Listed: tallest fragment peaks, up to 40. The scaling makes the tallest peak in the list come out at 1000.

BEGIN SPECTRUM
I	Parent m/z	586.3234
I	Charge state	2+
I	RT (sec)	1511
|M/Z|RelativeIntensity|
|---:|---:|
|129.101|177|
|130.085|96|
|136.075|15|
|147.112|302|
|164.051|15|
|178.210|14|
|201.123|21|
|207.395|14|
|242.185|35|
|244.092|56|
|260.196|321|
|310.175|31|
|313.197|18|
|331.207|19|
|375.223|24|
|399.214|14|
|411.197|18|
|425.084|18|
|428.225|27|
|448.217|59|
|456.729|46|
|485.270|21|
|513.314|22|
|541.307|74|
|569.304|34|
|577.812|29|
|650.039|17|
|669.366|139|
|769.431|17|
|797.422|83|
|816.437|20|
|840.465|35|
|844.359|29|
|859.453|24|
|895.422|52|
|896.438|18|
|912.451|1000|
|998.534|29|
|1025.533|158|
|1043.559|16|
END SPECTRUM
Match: GVRDIQQDIK (secure, 99%)
Mods: none
Elemental formula: C49H86N16O17
Monoisotopic mass: 1170.6357 Da
Share of listed intensity explained: 90%
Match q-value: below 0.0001
Protein: Electron transport protein SCO1/SenC (Fjoh_1663, A5FJC0)
Protein positions: 214-223
Organism: Flavobacterium johnsoniae
Neutral mass: 1170.632 Da
Order taken from the database: G1-R3
Assignments: 147.112 (y1), 260.196 (y2), 375.223 (y3), 859.453 (y7), 313.197 (b3), 428.225 (b4), 541.307 (b5), 669.366 (b6), 797.422 (b7), 399.214 (b7++), 912.451 (b8), 456.729 (b8++), 1025.533 (b9), 130.085 (y1-NH3), 242.185 (y2-H2O), 485.270 (y4-H2O), 998.534 (y8-NH3), 411.197 (b4-NH3), 895.422 (b8-NH3), 448.217 (b8-NH3++), 129.101 (a2), 513.314 (a5), 769.431 (a7), 577.812 (prec-NH3++), 244.092 (internal QD)

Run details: Taxon: Flavobacterium johnsoniae UW101. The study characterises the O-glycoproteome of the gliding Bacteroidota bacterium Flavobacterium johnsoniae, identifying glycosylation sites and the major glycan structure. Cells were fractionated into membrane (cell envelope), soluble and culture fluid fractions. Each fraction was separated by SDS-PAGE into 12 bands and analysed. Conditions of this sample: strain: UW101; extract: SDS-PAGE gel bands, trypsin digest. The proteins were cleaved with trypsin. Source instrument: Orbitrap Fusion Lumos.